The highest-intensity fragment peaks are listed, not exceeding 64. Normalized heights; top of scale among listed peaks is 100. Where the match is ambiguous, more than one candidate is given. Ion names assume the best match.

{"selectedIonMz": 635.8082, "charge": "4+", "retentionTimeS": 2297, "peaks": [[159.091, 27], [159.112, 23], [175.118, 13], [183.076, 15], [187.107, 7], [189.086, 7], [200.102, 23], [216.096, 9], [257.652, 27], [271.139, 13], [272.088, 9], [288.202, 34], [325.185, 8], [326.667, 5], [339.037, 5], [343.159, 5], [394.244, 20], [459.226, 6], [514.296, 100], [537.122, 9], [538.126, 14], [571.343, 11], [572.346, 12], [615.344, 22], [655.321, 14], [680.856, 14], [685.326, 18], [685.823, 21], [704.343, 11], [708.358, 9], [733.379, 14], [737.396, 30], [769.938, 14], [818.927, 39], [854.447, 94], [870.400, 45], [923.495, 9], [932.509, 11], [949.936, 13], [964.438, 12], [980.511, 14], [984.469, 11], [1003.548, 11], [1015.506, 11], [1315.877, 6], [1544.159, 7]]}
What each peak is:
| m/z | ion |
|---|---|
| 175.12 | y1 |
| 288.20 | y2 |
| 514.30 | y4 |
| 257.65 | y4^2 |
| 615.34 | y5 |
| 216.10 | b2 |
| 685.33 | b12^2 |
| 870.40 | b16^2 |
| 159.09 | imm. W |
| 685.82 | b12^2 13C |
Match: TNAGWDKRDPEVPASDWTPEIR, 0.90
Theoretical neutral mass: 2539.2092 Da; Mass error: -2.2 ppm; Explained intensity: 37%; Bond coverage: 7 of 21; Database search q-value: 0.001; Protein: Uncharacterized protein (MSMEG_2820, A0QW60)

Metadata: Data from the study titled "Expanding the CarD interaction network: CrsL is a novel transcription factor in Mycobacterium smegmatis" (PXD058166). The specimen is from Mycolicibacterium smegmatis. Sample conditions: material: cells; genotype: ApeB-FLAG; treatment: anhydrotetracycline induction; dose: 10 ng/mL anhydrotetracycline; time: stationary phase (24 h); medium: Middlebrook 7H9 with 0.2% glycerol and 0.05% Tween 80; extract: anti-FLAG immunoprecipitation eluate. Enzyme: trypsin. The peptide ions were fragmented by HCD; the mass spectrometer was Orbitrap Fusion Lumos.